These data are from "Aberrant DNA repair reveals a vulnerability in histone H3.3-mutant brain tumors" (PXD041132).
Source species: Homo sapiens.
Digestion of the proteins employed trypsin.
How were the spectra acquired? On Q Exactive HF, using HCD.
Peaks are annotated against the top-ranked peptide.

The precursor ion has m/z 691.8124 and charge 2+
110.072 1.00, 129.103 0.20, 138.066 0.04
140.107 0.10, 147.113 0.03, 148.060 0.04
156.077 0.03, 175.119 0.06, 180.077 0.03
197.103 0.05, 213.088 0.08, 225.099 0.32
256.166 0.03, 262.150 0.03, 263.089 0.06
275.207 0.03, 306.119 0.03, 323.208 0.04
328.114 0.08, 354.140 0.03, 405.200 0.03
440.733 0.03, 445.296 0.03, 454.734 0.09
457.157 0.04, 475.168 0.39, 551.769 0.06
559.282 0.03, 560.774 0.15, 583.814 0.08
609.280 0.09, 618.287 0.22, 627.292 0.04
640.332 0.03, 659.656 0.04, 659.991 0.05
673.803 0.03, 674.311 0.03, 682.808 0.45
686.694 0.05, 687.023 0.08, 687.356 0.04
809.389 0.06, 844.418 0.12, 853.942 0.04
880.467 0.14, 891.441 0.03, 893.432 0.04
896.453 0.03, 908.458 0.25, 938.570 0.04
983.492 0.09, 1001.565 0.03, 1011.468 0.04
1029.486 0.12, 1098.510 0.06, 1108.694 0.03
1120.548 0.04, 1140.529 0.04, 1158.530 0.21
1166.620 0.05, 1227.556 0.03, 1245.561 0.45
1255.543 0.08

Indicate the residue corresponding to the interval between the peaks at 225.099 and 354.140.
The difference is 129.041, which corresponds to glutamate (E), residue mass 129.043.

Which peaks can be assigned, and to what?
mz,ion
148.060,y_1
263.089,y_2
475.168,y_4
1029.486,y_9
1158.530,y_10
1245.561,y_11
225.099,b_2
354.140,b_3
809.389,b_7
405.200,b_7 2+
908.458,b_8
454.734,b_8 2+
1120.548,b_10
560.774,b_10 2+
618.287,b_11 2+
457.157,y_4-H2O
1011.468,y_9-H2O
1140.529,y_10-H2O
1227.556,y_11-H2O
891.441,b_8-NH3
551.769,b_10-H2O 2+
609.280,b_11-H2O 2+
197.103,a_2
880.467,a_8
682.808,precursor-H2O 2+
213.088,int PD
328.114,int PDD
110.072,imm(H)

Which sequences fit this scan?
1. HSEGLREVPDDE - almost certain

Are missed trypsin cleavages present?
1, on the C-terminal side of R6.

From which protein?
MTOR-associated protein MEAK7 (MEAK7, Q6P9B6), residues 445 to 456.